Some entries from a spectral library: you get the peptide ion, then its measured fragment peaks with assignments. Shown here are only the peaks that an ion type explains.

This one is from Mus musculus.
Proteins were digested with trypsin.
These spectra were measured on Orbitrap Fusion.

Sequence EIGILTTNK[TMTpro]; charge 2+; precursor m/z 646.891
215.1397 [100] [a2+]
767.4610 [99] [y4+]
225.1241 [97] [b2-H2O+]
666.4129 [96] [y3+]
451.3217 [87] [y1+]
300.1564 [78] [b3+]
282.1459 [73] [b3-H2O+]
143.1182 [71] [IG-CO internal]
880.5459 [67] [y5+]
565.3652 [58] [y2+]
243.1347 [52] [b2+]
305.2159 [34] [tag ion]
385.2459 [32] [a4+]
284.1978 [18] [IGI internal]
171.1133 [18] [IG internal]
413.2409 [17] [b4+]
395.2310 [16] [b4-H2O+]
548.3368 [12] [y2-NH3+]
Est. probability: 0.99

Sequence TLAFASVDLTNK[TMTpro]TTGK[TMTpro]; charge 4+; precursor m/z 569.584
187.1446 [100] [a2+]
508.3436 [44] [y2+]
215.1397 [39] [b2+]
305.2156 [30] [tag ion]
710.4388 [26] [y4+]
609.3914 [26] [y3+]
219.1136 [24] [AF internal]
648.4017 [20] [TNK[TMTpro] internal]
191.1184 [19] [AF-CO internal]
120.0811 [17] [imm F]
451.3209 [15] [y1+]
286.1771 [14] [b3+]
302.1361 [11] [SVD internal]
547.3544 [10] [NK[TMTpro] internal]
628.9014 [8] [y6++]
201.1238 [8] [DL-CO internal]
229.1192 [8] [DL internal]
433.2455 [6] [b4+]
377.1850 [6] [AFAS internal]
Est. probability: 0.99

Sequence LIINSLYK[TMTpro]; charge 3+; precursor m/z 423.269
136.0760 [100] [imm Y]
451.3216 [62] [y1+]
199.1810 [45] [a2+]
227.1760 [34] [b2+]
297.1566 [30] [INS-H2O internal]
614.3853 [24] [y2+]
315.1674 [20] [INS internal]
228.1349 [17] [IN internal]
202.0827 [13] [NS internal]
305.2154 [8] [tag ion]
184.0721 [4] [NS-H2O internal]
428.2512 [4] [IINS internal]
340.2603 [3] [b3+]
454.3040 [3] [b4+]
341.2192 [3] [IIN internal]
523.3258 [3] [b5-H2O+]
Est. probability: 0.98